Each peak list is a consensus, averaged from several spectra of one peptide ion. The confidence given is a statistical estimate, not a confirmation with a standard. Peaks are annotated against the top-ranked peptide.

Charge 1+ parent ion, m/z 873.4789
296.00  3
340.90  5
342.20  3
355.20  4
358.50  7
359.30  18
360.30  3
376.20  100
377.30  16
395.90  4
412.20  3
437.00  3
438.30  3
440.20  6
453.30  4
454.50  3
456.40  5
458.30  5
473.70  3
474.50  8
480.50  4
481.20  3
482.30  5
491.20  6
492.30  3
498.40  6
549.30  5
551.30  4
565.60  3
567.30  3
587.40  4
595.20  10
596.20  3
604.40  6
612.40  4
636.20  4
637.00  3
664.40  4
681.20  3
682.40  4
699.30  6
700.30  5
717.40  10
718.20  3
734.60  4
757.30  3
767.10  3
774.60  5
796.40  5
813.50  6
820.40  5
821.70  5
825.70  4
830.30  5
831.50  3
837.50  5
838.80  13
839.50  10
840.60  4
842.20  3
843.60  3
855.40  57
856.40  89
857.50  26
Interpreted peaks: y3 at 376.20 | y6 at 717.40 | y3-NH3 at 359.30 | prec-H2O at 855.40 | prec-NH3 at 856.40 | y3-NH3 isotope at 360.30 | y3 isotope at 377.30
Interpretation: VGLLDNSR (prob. 99%)
Modifications: none; Molecular formula: C36H64N12O13; Bonds covered: 2 of 7; Taxon: Escherichia coli

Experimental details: The sample analysed here came from Escherichia coli. Which fragmentation method? CID. MS2 resolution: low (0.5 m/z tolerance).